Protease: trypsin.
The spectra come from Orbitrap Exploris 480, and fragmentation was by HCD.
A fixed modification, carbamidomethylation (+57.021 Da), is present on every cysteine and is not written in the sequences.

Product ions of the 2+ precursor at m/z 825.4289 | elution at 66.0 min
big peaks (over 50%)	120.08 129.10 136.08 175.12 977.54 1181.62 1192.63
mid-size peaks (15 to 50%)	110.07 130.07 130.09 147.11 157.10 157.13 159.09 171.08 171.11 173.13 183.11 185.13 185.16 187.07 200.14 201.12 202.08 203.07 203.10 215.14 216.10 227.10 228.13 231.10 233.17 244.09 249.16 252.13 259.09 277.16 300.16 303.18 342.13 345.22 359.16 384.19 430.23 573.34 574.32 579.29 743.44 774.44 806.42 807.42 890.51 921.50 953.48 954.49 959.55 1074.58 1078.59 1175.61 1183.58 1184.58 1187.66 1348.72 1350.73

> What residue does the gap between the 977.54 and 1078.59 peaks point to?
Gap 101.05: threonine (T), residue mass 101.05.

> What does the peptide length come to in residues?
16 residues in total.

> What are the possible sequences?
SDVGVNTSFGLVEGLR
How sure: 99%
Lower-ranked matches: nothing close

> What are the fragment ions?
immonium F 120.08, y1 175.12, b2 203.07, internal EGL 300.16, y3 345.22, b4 359.16, y5 573.34, y7 743.44, y8 890.51, y9 977.54, y10 1078.59, y11-NH3 1175.61, y11 1192.63, y13 1348.72

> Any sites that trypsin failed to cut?
None present.

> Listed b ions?
b2 and b4.

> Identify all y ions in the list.
y1, y3, y5, y7, y8, y9, y10, y11 and y13.